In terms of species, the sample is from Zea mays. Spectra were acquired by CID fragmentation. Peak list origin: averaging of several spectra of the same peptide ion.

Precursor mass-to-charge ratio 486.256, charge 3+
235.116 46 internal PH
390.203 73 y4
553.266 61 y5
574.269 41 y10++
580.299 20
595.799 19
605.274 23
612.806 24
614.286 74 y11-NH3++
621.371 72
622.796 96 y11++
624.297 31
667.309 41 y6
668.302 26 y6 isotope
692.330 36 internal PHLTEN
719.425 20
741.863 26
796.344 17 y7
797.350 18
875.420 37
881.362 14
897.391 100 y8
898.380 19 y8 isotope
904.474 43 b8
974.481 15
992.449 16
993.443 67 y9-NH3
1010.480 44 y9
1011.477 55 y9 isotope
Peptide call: VIPHLTENYGASR (firm)
Modifications: none | Formula: C64H101N19O20 | Intensity explained: 71% | Bonds covered: 8 of 12 | Residues whose order the peaks leave open: V1-I2, G10-R13